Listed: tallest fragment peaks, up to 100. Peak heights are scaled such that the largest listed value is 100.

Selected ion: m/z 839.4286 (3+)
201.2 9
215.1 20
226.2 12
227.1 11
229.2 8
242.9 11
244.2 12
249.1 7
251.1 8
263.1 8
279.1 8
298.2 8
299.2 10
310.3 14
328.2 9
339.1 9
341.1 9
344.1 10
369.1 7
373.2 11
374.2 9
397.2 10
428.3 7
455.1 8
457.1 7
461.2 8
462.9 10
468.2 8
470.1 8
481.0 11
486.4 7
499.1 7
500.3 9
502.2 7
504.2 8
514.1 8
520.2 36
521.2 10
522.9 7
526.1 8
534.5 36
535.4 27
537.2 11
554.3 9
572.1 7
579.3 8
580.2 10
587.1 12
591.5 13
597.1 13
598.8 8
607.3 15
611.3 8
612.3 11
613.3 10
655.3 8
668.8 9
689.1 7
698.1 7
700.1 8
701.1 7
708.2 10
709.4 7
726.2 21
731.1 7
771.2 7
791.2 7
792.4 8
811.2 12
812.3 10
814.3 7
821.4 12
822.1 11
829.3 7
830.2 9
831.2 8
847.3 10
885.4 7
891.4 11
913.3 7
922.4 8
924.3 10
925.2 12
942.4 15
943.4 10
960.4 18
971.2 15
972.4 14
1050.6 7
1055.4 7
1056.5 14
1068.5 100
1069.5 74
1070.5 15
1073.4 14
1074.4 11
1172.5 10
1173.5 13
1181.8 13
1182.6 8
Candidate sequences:
* ELNEEMTLLVYLPSNYSPLYK	98%
Modified residues: none
Molecular formula: C116H178N24O36S
Precursor mass error: +3.3 ppm
Share of listed intensity explained: 39%
Source protein: Uncharacterized protein YjcH (yjcH, O31630)
Species: Bacillus subtilis
Residues whose order the peaks leave open: E1-T7, P13-Y16, P18-L19, Y20-K21
Labelled peaks: 1068.5: y9 | 1069.5: y9 13C | 534.5: y9^2 | 520.2: y4 | 215.1: a2 | 960.4: b8 | 942.4: b8-H2O | 607.3: y5 | 310.3: y2 | 1073.4: b9 | 591.5: y10^2 | 597.1: b5-H2O | 1074.4: b9 13C | 1172.5: b10 | 847.3: b7 | 521.2: y4 13C | 943.4: b8-H2O 13C | 830.2: b7-NH3 | 339.1: b3-H2O | 468.2: b4-H2O | 1055.4: b9-H2O | 502.2: y4-H2O | 829.3: b7-H2O

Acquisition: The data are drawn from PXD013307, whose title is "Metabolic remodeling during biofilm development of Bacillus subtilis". Species of origin: Bacillus subtilis subsp. subtilis NCIB 3610 = ATCC 6051 = DSM 10. Sample details: strain: NCIB 3610; material: pellicle biofilm cells; time: 28 h. Protein digestion was performed with trypsin. The fragmentation method was HCD. MS2 resolution: low (0.5 m/z tolerance).